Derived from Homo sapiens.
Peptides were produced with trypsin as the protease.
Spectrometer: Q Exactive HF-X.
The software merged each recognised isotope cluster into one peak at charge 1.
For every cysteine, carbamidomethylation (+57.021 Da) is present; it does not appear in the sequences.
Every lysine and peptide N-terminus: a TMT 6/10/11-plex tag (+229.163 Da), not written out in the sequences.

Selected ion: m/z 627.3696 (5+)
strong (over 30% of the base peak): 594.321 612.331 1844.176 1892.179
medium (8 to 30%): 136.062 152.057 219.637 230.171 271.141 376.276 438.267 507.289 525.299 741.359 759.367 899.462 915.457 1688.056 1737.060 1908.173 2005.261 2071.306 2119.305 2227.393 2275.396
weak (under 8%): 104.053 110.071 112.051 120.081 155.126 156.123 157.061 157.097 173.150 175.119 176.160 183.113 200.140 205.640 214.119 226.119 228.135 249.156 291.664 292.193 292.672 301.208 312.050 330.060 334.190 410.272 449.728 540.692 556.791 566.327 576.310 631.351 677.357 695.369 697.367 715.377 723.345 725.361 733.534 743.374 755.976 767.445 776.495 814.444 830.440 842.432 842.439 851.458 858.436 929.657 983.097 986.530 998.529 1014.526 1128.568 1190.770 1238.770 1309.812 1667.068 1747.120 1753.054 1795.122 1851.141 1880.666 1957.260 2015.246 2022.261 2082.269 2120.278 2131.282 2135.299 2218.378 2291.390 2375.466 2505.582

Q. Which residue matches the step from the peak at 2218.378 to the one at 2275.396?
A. The gap amounts to 57.018; the matching residue is glycine (G) at residue mass 57.021.

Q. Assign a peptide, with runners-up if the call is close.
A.
  AHSSM[+15.9949]VGVNLPQKAGGFLMKK [highly likely]

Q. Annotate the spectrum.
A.
| m/z | ion |
|---|---|
| 104.053 | immonium M |
| 110.071 | immonium H |
| 120.081 | immonium F |
| 157.097 | VG internal |
| 200.140 | NL-CO internal |
| 214.119 | VN internal |
| 219.637 | b2++ |
| 226.119 | PQ internal |
| 228.135 | NL internal |
| 230.171 | cleaved tag |
| 271.141 | GVN internal |
| 301.208 | b1 |
| 376.276 | y1 |
| 410.272 | a2 |
| 438.267 | b2 |
| 507.289 | b3-H2O |
| 525.299 | b3 |
| 594.321 | b4-H2O |
| 612.331 | b4 |
| 695.369 | b5-CH4SO |
| 733.534 | y2 |
| 741.359 | b5-H2O |
| 759.367 | b5 |
| 830.440 | a6 |
| 851.458 | b7-CH4SO |
| 858.436 | b6 |
| 915.457 | b7 |
| 986.530 | a8 |
| 1014.526 | b8 |
| 1128.568 | b9 |
| 1238.770 | y7 |
| 1309.812 | y8 |
| 1667.068 | y9 |
| 1795.122 | y10 |
| 1892.179 | y11 |
| 2005.261 | y12 |
| 2119.305 | y13 |
| 2218.378 | y14 |
| 2275.396 | y15 |

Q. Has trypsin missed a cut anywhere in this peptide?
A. 2 missed, following K13 and K20.